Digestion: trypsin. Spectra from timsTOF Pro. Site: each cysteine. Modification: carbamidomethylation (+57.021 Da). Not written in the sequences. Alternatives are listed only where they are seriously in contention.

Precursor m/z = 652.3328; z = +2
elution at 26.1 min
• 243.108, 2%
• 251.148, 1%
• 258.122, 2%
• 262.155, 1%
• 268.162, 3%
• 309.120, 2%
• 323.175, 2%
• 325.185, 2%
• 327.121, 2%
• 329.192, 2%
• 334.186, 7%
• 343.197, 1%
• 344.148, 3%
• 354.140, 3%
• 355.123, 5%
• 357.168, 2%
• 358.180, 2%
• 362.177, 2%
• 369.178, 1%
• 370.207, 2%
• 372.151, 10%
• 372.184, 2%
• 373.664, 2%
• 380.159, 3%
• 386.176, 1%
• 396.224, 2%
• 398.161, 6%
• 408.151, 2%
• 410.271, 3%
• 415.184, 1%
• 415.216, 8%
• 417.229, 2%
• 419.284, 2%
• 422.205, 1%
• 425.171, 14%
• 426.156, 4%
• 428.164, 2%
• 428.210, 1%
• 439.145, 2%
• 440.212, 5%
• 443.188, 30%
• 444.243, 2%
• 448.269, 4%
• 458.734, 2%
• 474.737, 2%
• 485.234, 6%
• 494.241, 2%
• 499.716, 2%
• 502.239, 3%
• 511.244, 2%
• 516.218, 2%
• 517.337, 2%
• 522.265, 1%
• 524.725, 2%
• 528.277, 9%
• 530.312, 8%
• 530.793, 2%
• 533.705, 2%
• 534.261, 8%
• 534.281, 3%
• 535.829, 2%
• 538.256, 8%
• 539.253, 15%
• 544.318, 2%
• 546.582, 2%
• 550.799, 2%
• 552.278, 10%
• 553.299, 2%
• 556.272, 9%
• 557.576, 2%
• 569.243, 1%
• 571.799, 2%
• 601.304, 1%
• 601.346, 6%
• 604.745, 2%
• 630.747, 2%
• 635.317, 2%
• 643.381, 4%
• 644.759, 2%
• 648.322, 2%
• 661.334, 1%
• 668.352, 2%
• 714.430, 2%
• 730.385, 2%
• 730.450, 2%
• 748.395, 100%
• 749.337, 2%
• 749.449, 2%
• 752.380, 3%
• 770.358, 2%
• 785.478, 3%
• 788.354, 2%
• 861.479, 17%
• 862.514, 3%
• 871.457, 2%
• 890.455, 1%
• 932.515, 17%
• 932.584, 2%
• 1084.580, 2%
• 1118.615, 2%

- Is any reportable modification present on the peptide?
  None.

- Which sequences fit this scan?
  * ADGQAIPVHPVAE (0.99)

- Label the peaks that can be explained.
  748.395 = y7, 443.188 = b5, 861.479 = y8, 932.515 = y9, 425.171 = b5-H2O, 372.151 = b4, 552.278 = y5, 528.277 = a6, 556.272 = b6, 415.216 = y4, 538.256 = b6-H2O, 534.261 = y5-H2O, 334.186 = internal PVH, 601.346 = internal PVHPVA, 485.234 = b10-NH3 2+, 355.123 = b4-NH3, 426.156 = b5-NH3, 354.140 = b4-H2O, 534.281 = b11-H2O 2+, 268.162 = internal PVA, 635.317 = b7-H2O, 530.793 = y10 2+, 730.385 = y7-H2O, 370.207 = internal GQAI

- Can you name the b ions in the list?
  b4, b5 and b6.

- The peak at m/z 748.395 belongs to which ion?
  That's y7 at m/z 748.395, in other words the last 7 residues (PVHPVAE), charge 1+.